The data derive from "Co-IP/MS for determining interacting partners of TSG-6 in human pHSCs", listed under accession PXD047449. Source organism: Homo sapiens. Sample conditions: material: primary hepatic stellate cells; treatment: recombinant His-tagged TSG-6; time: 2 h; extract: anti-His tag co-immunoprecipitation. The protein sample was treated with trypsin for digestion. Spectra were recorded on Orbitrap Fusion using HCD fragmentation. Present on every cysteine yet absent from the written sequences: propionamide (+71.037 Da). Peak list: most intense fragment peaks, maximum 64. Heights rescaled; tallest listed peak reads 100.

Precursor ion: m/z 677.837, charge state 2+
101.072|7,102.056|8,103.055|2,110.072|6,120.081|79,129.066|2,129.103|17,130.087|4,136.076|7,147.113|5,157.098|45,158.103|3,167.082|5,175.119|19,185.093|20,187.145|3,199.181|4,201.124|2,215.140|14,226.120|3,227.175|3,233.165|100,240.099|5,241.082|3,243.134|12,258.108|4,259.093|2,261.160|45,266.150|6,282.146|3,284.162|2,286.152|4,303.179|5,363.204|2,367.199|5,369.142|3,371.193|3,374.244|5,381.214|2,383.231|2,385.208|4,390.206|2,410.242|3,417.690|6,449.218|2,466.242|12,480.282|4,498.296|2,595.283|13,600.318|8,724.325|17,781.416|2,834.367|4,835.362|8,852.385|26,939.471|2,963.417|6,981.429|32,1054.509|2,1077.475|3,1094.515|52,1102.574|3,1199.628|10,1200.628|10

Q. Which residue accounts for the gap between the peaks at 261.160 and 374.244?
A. For a gap of 113.084, the match is leucine or isoleucine (L/I), with residue mass 113.084.

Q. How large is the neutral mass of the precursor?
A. The calculation (m/z − 1.00728) × 2 returns 1353.659 Da.

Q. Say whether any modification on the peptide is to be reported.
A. The answer is no.

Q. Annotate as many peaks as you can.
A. y1 +R at 175.119; y2 +Q at 303.179; y3 +Y at 466.242; y4 +E at 595.283; y5 +E at 724.325; y6 +Q at 852.385; y7 +E at 981.429; y8 +L at 1094.515; b2 +FI at 261.160; b3 +L at 374.244; y2-NH3 at 286.152; y3-NH3 at 449.218; y6-H2O at 834.367; y6-NH3 at 835.362; y6-H2O^2 at 417.690; y7-H2O at 963.417; a2 at 233.165; internal IL-CO at 199.181; internal LE-CO at 215.140; internal IL at 227.175; internal EQ-H2O at 240.099; internal EE-H2O at 241.082; internal LE at 243.134; internal EQ at 258.108; internal EE at 259.093; internal LEQ at 371.193; imm. Q at 101.072; imm. E at 102.056; imm. F at 120.081; imm. Y at 136.076

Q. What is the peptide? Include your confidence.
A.
* FILEQEEYQR, probability 99%